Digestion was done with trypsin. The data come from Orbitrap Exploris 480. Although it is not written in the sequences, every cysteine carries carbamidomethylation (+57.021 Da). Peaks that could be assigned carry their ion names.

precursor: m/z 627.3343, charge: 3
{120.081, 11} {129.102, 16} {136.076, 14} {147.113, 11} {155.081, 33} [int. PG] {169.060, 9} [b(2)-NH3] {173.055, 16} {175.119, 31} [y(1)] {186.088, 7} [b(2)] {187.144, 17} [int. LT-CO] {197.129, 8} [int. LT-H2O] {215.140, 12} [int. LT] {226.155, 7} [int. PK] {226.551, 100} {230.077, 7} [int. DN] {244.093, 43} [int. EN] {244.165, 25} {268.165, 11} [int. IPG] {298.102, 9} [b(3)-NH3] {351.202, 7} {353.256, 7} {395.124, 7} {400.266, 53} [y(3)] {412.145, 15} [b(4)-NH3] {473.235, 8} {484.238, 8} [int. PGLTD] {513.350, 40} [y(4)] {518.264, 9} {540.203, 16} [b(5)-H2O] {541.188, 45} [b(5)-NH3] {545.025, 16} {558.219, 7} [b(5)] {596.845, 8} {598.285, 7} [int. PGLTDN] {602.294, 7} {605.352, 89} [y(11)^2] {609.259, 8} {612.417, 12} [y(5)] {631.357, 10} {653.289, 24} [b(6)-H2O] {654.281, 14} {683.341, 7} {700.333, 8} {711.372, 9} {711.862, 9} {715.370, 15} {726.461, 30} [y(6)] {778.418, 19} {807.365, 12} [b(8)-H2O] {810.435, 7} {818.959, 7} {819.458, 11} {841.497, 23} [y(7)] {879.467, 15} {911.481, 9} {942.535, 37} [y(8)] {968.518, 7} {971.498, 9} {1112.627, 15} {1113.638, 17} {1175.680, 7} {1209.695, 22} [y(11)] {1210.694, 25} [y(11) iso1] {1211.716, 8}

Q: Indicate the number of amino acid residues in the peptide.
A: 17 amino acid residues.

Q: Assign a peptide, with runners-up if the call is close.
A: QGENEIPGLTDNVLPKR [99%]